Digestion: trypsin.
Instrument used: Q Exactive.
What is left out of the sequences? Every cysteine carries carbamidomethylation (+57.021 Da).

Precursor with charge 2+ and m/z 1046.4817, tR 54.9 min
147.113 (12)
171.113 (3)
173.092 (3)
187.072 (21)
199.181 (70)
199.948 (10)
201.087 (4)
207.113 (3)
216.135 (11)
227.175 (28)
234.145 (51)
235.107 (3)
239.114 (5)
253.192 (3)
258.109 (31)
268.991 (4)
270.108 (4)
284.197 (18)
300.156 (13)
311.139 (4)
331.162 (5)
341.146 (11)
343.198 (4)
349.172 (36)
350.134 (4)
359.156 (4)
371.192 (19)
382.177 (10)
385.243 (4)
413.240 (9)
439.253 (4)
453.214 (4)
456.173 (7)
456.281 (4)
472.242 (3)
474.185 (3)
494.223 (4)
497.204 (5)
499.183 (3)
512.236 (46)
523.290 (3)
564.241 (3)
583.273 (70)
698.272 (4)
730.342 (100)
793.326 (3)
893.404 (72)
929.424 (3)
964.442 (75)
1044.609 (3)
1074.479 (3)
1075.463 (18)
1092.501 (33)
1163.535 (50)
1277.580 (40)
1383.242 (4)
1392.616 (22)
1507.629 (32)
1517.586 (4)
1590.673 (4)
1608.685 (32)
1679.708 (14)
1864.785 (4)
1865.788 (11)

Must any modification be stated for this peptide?
Yes. On the peptide: deamidation on N8.

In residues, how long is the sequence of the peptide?
Peptide length = 19 residues.

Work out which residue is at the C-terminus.
That is lysine (K).

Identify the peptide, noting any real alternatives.
IIGEATDN(deam)NAQAYFAYDSK (confidence 0.90) or IIGEATDNN(deam)AQAYFAYDSK (confidence 0.05)
The peaks do not settle the modification site.

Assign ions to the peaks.
147.113  y1+
234.145  y2+
349.172  y3+
512.236  y4+
583.273  y5+
730.342  y6+
893.404  y7+
964.442  y8+
1092.501  y9+
1163.535  y10+
1277.580  y11+
1392.616  y12+
1507.629  y13+
1608.685  y14+
1679.708  y15+
1865.788  y17+
227.175  b2+
284.197  b3+
413.240  b4+
929.424  b9+
216.135  y2-H2O+
331.162  y3-H2O+
494.223  y4-H2O+
1590.673  y14-H2O+
199.181  a2+
385.243  a4+
171.113  internal-IG
173.092  internal-AT
187.072  internal-GE
201.087  internal-EA
207.113  internal-AY-CO
235.107  internal-AY
258.109  internal-GEA
300.156  internal-IGE
311.139  internal-YF
350.134  internal-AYD
359.156  internal-GEAT
371.192  internal-IGEA
382.177  internal-AYF
453.214  internal-AYFA
497.204  internal-FAYD

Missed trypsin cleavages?
None present.

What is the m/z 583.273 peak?
m/z 583.273 corresponds to y5+, i.e. the last 5 residues (AYDSK), charge 1+.

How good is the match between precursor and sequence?
The theoretical m/z is 1046.4789, which gives an error of +2.7 ppm.

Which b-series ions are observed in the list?
b2, b3, b4 and b9.